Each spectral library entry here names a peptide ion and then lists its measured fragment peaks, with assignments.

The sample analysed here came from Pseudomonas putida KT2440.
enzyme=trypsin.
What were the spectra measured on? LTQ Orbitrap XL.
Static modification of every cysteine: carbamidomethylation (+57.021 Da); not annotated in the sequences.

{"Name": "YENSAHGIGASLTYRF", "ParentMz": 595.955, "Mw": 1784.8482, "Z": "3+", "peak_mz": [129.102,136.076,175.119,201.123,265.118,293.112,485.250,500.282,502.761,586.297,611.312,631.321,699.381,747.379,757.417,772.906,786.410,803.393,811.896,914.419,915.397,915.464,1084.580], "i": [45,100,2,10,42,15,5,6,9,29,20,11,9,15,10,4,14,4,10,37,5,2,22], "annotation": ["","Imm-Y","","internal SL","a2","b2","y3","","","y4","y11²⁺","","y5","y14²⁺","","","y6","y15-NH3²⁺","y15²⁺","","","","y10"]}
Reliability: very likely

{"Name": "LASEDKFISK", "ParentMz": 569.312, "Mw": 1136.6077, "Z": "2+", "peak_mz": [84.081,86.097,120.081,129.103,130.087,147.113,157.133,185.128,234.144,249.124,477.251,512.769,567.287,720.354,737.421,791.396,953.493,1024.527], "i": [15,100,15,25,3,12,64,47,28,3,45,38,11,9,3,5,45,11], "annotation": ["Imm-K-NH3","Imm-L/I","Imm-F","y1-H2O","y1-NH3","y1","a2","b2","y2","","y8²⁺","y9²⁺","","","y6","b7","y8","y9"]}
Reliability: near certain

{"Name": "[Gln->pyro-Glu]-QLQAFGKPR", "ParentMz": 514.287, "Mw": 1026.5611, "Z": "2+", "peak_mz": [72.081,84.045,84.081,86.097,101.071,110.072,120.081,129.102,133.043,136.075,175.119,185.165,197.128,246.155,272.171,341.645,353.181,393.719,424.222,457.286,500.282,604.355,675.392], "i": [66,11,37,100,37,42,25,36,9,10,11,15,14,29,29,4,70,4,17,46,4,33,32], "annotation": ["","a1","Imm-K-NH3","Imm-L/I","Imm-Q","","Imm-F","","","","y1","","a2","","y2","","b3","y7-NH3²⁺","b4","y4","","y5","y6"]}
Reliability: near certain